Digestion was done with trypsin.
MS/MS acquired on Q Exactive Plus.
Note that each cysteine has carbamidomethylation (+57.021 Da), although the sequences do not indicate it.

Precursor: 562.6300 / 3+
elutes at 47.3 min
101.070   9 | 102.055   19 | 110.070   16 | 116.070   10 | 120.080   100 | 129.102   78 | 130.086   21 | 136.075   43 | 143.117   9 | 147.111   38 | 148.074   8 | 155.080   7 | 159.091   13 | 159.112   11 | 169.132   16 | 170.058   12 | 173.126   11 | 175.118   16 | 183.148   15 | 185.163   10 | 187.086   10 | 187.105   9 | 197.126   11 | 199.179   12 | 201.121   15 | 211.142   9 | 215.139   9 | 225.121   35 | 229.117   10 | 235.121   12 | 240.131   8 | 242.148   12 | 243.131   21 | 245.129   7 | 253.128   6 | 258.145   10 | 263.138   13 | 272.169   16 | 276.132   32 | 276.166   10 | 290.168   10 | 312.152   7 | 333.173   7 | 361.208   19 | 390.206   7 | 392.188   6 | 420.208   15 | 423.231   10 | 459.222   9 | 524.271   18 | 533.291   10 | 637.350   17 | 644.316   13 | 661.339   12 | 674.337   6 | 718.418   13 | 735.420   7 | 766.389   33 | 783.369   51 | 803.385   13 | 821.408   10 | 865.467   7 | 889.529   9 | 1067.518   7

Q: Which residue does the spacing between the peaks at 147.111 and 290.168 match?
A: Measured gap 143.057 versus residue mass 143.058: a match to glutamate (E) with methylation.

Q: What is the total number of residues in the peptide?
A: 14 residues.

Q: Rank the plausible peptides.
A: FKFPVDSVELYAE[Methyl]K, 90%

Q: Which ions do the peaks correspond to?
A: 102.055 is E immonium | 120.080 is F immonium | 129.102 is y1-H2O | 130.086 is y1-NH3 | 136.075 is Y immonium | 147.111 is y1 | 276.166 is b2 | 290.168 is y2 | 312.152 is PVD internal | 361.208 is y3 | 423.231 is b3 | 459.222 is FPVD internal | 524.271 is y4 | 637.350 is y5 | 766.389 is y6 | 821.408 is b7 | 865.467 is y7 | 1067.518 is y9

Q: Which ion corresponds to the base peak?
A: The annotation at m/z 120.080 is F immonium, which stands for the immonium ion of phenylalanine.

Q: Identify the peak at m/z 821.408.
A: What appears at m/z 821.408 is b7, namely the first 7 residues (FKFPVDS), charge 1+.